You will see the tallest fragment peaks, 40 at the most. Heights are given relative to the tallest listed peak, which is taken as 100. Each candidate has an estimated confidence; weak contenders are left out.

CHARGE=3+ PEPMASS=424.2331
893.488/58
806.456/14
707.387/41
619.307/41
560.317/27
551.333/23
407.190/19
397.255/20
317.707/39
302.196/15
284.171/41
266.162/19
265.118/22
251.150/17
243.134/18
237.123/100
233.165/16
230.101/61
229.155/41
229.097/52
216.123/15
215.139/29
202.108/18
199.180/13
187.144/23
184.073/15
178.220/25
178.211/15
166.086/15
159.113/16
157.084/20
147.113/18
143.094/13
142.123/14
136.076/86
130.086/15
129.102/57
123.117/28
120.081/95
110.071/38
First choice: ITYSVFYIHK
Confidence: firm, 99%
Modifications: none; Elemental formula: C63H91N13O15; Mass error: +1.3 ppm; Cleavages seen: 8 of 9; Source protein: Gamma-secretase-activating protein (GSAP, A4D1B5); Measured neutral mass: 1269.677 Da; Residues whose order the peaks leave open: I1-T2
Ions assigned:
immonium H: 110.071
immonium F: 120.081
y1-H2O: 129.102
y1-NH3: 130.086
immonium Y: 136.076
y1: 147.113
a2: 187.144
b2: 215.139
TY-CO internal: 237.123
IH internal: 251.150
TY internal: 265.118
y2-H2O: 266.162
y2: 284.171
y3: 397.255
y4: 560.317
y5: 707.387
y6: 806.456
y7: 893.488

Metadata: Sample source (organism): Homo sapiens. Conditions of this sample: extract: HLA-I bound peptides (immunoprecipitation). No protease was used to prepare these peptides. For these measurements the instrument was Orbitrap Fusion Lumos and fragmentation was done by HCD.